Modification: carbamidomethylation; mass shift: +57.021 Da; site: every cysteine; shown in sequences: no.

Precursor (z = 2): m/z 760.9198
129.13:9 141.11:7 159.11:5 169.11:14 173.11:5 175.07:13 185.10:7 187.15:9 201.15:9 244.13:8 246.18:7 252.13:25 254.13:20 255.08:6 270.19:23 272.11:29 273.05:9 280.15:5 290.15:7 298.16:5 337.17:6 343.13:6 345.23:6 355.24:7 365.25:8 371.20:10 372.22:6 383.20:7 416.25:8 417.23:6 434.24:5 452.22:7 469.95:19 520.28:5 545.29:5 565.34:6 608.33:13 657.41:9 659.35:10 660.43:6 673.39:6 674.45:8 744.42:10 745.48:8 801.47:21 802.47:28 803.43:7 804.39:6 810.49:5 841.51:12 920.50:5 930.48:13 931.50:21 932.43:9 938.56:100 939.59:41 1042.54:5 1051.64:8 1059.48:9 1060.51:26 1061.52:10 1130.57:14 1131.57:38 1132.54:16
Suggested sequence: EAPATLPPSPTKSPK (almost certain, 98%)
PTMs: none
Formula: C68H113N17O22
Monoisotopic mass: 1519.8246 Da
Error: +0.3 ppm
Intensity explained: 35%
Organism: Mus musculus
Peak identities: 938.56 y(9)+, 939.59 y(9)+ M+1, 270.19 a(3)+, 469.95 y(9)++, 841.51 y(8)+, 744.42 y(7)+, 201.15 b(2)+, 657.41 y(6)+, 129.13 y(1)-H2O+, 244.13 y(2)+, 1051.64 y(10)+, 452.22 b(5)-H2O+, 565.34 b(6)-H2O+, 298.16 b(3)+, 173.11 a(2)+, 280.15 b(3)-H2O+, 920.50 y(9)-H2O+

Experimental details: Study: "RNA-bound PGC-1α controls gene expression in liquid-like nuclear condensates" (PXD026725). The sample comes from Mus musculus. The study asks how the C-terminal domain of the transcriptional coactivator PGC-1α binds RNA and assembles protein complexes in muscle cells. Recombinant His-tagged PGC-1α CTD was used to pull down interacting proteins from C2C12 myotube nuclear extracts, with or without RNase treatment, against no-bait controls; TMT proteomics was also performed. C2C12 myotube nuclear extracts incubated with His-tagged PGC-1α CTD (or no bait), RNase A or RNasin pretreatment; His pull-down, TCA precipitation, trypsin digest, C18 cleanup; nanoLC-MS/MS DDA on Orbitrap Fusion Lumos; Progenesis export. Digestion protease: trypsin. Fragment masses are of low resolution, good to about 0.5 m/z.